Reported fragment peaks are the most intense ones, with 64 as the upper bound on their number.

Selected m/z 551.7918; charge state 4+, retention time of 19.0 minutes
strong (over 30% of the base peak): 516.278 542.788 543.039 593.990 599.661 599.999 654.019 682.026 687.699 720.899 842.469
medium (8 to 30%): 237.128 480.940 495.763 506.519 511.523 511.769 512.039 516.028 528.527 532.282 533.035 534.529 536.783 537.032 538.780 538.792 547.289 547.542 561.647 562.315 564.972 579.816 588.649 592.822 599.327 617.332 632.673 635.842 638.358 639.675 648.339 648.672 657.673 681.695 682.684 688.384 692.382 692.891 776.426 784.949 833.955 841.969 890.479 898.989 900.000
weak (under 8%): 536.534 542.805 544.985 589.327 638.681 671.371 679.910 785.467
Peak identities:
m/z 480.940: y12(3+)
m/z 516.028: y17(4+)
m/z 547.289: precursor-H2O(4+)
m/z 547.542: precursor-NH3(4+)
m/z 561.647: y14(3+)
m/z 579.816: y9(2+)
m/z 599.661: y15(3+)
m/z 599.999: y15(3+) iso1
m/z 654.019: y16(3+)
m/z 687.699: y17(3+)
m/z 692.382: y11(2+)
m/z 720.899: y12(2+)
m/z 776.426: y6
m/z 784.949: y13(2+)
m/z 841.969: y14(2+)
m/z 842.469: y14(2+) iso1
m/z 890.479: y15-NH3(2+)
m/z 898.989: y15(2+)
Candidates: {"(+42.01)-TTYNNKGPKPERGRFLHF": "confident"}
Formula: C100H150N30O27
Precursor mass error: +4.3 ppm
Cleavages seen: 9 of 17
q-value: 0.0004
Protein's organism: Mus musculus

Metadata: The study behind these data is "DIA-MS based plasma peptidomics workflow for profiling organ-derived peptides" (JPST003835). The material is from Mus musculus. The study builds a DIA-MS peptidomics workflow for mouse plasma, using organ-derived peptides to make empirical spectral libraries. Peptide extracts from plasma and eleven organs were acquired by DDA and DIA, used to build libraries, and then applied to plasma DIA data. The sample: material: liver; extract: endogenous peptide extract. Was there a digestion step? No, the peptides were measured without protease treatment. The mass spectrometer was timsTOF HT.